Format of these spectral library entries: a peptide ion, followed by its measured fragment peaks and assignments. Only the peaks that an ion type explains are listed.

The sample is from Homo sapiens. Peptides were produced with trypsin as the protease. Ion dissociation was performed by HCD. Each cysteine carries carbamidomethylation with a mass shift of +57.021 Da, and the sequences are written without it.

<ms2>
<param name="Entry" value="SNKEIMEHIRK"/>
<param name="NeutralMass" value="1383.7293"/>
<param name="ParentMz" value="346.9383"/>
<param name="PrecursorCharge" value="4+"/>
<moz>102.055 104.053 110.071 129.102 147.113 233.094 249.097 261.089 267.108 277.181 303.211 313.150 332.697 341.702 407.222 416.297 441.207 442.195 459.217 463.763 519.276 528.285 528.787 553.352 592.324 665.377 682.398 685.340 813.434</moz>
<RelativeIntensity>21 50 72 77 15 15 18 12 12 73 23 14 44 19 100 50 23 14 44 29 30 12 14 59 12 6 46 8 19</RelativeIntensity>
<ann>"E immonium" "M immonium" "H immonium" "y1-H2O" "y1" "internal ME-CO" "internal EH-H2O" "internal ME" "internal EH" "y4^2" "y2" "b3-NH3" "y5-H2O^2" "y5^2" "y6^2" "y3" "b4-H2O" "b4-NH3" "b4" "y7^2" "y8-H2O^2" "y8^2" "y8^2 isotope" "y4" "y9^2" "y5-NH3" "y5" "b6-H2O" "y6"</ann>
</ms2>
Posterior probability: 0.99

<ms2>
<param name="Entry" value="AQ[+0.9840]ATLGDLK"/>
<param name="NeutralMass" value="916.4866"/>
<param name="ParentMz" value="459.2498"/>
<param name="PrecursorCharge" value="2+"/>
<moz>129.102 130.086 147.113 173.092 183.076 187.144 201.087 215.139 242.186 260.197 272.124 286.140 323.690 350.204 355.162 373.170 375.225 387.187 399.223 414.236 432.245 545.329 646.376 699.402 717.413 828.443 846.456</moz>
<RelativeIntensity>10 5 11 83 2 5 68 3 3 37 8 9 2 3 4 3 6 5 2 1 30 28 33 13 100 6 7</RelativeIntensity>
<ann>"y1-H2O" "y1-NH3" "y1" "a2" "b2-H2O" "internal TL-CO" "b2" "internal TL" "y2-H2O" "y2" "b3" "internal LGD" "y6^2" "y7-H2O^2" "b4-H2O" "b4" "y3" "internal TLGD" "internal LGDL" "y4-H2O" "y4" "y5" "y6" "y7-H2O" "y7" "y8-H2O" "y8"</ann>
</ms2>
Posterior probability: 0.99

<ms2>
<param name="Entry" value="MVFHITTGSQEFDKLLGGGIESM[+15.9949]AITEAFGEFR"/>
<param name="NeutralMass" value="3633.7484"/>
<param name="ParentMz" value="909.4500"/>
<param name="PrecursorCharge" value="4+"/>
<moz>110.072 120.081 175.120 231.098 235.075 302.135 306.113 322.188 451.232 487.252 508.253 515.243 600.335 616.295 628.329 655.322 726.359 729.374 812.406 855.403 859.422 867.934 887.447 924.473 924.974 938.445 952.988 956.451 974.488 981.506 1001.497 1010.011 1051.531 1066.554 1069.536 1131.066 1140.575 1165.585 1231.578 1283.633 1378.660 1493.669</moz>
<RelativeIntensity>4 15 8 9 6 4 6 26 6 6 35 12 6 7 17 38 47 9 6 35 5 15 5 21 26 5 6 100 4 5 5 24 4 14 33 19 24 11 12 8 6 6</RelativeIntensity>
<ann>"H immonium" "F immonium" "y1" "internal TE" "internal SM[+15.9949]" "internal TEA" "internal SM[+15.9949]A" "y2" "y3" "a4" "y4" "b4" "a5" "b11^2" "b5" "y5" "y6" "b6" "b7-H2O" "y7" "b15-NH3^2" "b15^2" "b8" "b16^2" "b16^2 isotope" "y8-H2O" "b17^2" "y8" "b9" "b18^2" "b19-NH3^2" "b19^2" "y9-H2O" "b20^2" "y9" "b21^2" "y10" "b22-H2O^2" "b11" "b24^2" "b12" "b13"</ann>
</ms2>
Posterior probability: 0.99

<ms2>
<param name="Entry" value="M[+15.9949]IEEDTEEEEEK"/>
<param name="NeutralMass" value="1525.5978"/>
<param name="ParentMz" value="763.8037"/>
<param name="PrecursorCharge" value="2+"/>
<moz>129.102 130.086 147.112 197.128 231.097 233.131 241.081 258.144 259.092 261.126 276.155 326.171 372.159 387.187 388.134 390.168 405.198 455.213 516.229 519.211 534.239 634.239 645.271 663.283 731.806 754.799 755.293 774.313 792.324 875.360 893.371 1008.398 1119.431 1137.441 1248.469 1266.485 1379.558</moz>
<RelativeIntensity>3 2 4 6 2 100 3 5 5 34 7 6 2 5 3 24 6 2 3 3 8 3 2 10 14 2 4 2 9 2 18 23 7 32 12 60 5</RelativeIntensity>
<ann>"y1-H2O" "y1-NH3" "y1" "b2-CH4SO" "internal TE" "a2" "internal EE-H2O" "y2-H2O" "internal EE" "b2" "y2" "b3-CH4SO" "b3-H2O" "y3-H2O" "internal EEE" "b3" "y3" "b4-CH4SO" "y4-H2O" "b4" "y4" "b5" "y5-H2O" "y5" "p-CH4SO^2" "p-H2O^2" "p-NH3^2" "y6-H2O" "y6" "y7-H2O" "y7" "y8" "y9-H2O" "y9" "y10-H2O" "y10" "y11"</ann>
</ms2>
Posterior probability: 0.99

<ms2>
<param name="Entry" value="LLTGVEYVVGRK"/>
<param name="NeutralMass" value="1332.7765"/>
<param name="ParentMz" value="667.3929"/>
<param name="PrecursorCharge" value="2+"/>
<moz>102.055 129.102 136.075 147.112 159.075 199.179 215.138 227.174 258.143 328.222 360.233 367.232 371.227 385.242 387.185 425.740 456.316 459.301 466.303 475.274 484.312 503.786 545.305 554.309 558.369 610.850 658.388 721.433 850.473 949.544 1006.568 1089.599 1107.610</moz>
<RelativeIntensity>5 11 23 5 8 97 9 60 14 11 25 9 14 9 8 5 10 28 5 6 7 12 10 75 27 23 27 54 86 18 46 5 100</RelativeIntensity>
<ann>"E immonium" "y1-H2O" "Y immonium" "y1" "internal TG" "a2" "internal LT" "b2" "internal TGV" "b3" "y3" "b4-H2O" "internal LTGV" "b4" "internal TGVE" "y7^2" "a5" "y4" "b5-H2O" "y8^2" "b5" "y9^2" "y10-H2O^2" "y10^2" "y5" "y11^2" "p-H2O^2" "y6" "y7" "y8" "y9" "y10-H2O" "y10"</ann>
</ms2>
Posterior probability: 0.99